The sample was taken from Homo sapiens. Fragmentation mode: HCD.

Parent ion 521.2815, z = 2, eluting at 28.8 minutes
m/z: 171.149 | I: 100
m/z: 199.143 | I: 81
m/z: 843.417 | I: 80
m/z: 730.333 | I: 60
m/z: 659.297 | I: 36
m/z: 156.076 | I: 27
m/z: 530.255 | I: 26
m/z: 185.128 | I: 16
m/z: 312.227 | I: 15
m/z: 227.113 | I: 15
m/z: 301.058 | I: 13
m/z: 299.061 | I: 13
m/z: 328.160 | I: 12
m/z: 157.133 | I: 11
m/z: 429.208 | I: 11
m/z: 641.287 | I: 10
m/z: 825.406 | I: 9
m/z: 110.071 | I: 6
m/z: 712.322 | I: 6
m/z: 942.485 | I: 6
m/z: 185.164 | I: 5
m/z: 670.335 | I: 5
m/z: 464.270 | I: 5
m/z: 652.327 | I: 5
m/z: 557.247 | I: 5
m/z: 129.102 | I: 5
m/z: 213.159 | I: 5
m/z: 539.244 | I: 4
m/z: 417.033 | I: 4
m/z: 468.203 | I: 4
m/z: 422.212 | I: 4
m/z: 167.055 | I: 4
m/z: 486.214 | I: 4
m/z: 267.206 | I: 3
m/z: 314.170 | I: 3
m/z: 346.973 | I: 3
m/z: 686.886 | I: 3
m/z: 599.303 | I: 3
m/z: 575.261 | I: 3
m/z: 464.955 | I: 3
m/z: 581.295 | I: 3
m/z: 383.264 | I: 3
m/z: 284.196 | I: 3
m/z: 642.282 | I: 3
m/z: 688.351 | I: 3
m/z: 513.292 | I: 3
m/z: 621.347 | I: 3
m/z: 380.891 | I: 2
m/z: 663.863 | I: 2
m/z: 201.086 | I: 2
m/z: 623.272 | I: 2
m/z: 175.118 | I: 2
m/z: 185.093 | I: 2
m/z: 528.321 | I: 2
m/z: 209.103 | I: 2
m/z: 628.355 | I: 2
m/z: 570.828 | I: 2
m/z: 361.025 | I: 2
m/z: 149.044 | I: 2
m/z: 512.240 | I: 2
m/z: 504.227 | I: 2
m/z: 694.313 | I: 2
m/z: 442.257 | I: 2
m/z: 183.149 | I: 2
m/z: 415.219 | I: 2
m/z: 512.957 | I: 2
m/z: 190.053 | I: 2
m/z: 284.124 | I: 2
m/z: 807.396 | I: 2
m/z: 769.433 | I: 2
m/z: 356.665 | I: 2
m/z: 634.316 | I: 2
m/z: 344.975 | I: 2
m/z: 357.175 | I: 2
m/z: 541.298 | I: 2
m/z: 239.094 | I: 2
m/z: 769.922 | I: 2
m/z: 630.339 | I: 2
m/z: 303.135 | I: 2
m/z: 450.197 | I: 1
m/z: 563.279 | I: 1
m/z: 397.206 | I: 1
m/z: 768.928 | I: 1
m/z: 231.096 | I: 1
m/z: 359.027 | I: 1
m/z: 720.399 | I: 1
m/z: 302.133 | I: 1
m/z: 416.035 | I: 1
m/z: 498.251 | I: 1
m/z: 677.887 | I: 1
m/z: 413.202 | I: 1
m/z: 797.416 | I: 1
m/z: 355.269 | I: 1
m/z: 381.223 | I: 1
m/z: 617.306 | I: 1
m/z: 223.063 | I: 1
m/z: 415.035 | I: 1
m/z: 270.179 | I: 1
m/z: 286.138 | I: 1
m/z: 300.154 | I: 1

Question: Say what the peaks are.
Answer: 156.076 = y1 +H | 227.113 = y2 +A | 328.160 = y3 +T | 429.208 = y4 +T | 530.255 = y5 +T | 659.297 = y6 +E | 730.333 = y7 +A | 843.417 = y8 +L | 422.212 = y8++ | 942.485 = y9 +V | 199.143 = b2 +VV | 312.227 = b3 +L | 383.264 = b4 +A | 209.103 = y2-H2O | 512.240 = y5-H2O | 641.287 = y6-H2O | 712.322 = y7-H2O | 356.665 = y7-H2O++ | 825.406 = y8-H2O | 413.202 = y8-H2O++ | 171.149 = a2 | 355.269 = a4 | 157.133 = LA-CO internal | 185.128 = LA internal | 185.164 = VL-CO internal | 201.086 = AE internal | 213.159 = VL internal | 231.096 = ET internal | 284.124 = AET-H2O internal | 284.196 = VLA internal | 302.133 = AET internal | 314.170 = LAE internal | 415.219 = LAET internal | 110.071 = imm H

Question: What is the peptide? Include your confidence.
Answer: VVLAETTTAH (prob. 0.99)

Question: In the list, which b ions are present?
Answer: b2, b3 and b4.

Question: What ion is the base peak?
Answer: For m/z 171.149, the assignment is a2: the first 2 residues (VV), charge 1+, minus CO.

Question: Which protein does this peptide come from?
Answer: Dihydropyrimidinase-related protein 5 (DPYSL5, Q9BPU6), residues 266 to 275.

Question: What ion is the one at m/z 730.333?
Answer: mz=730.333; ion=y7; description=the last 7 residues (AETTTAH), charge 1+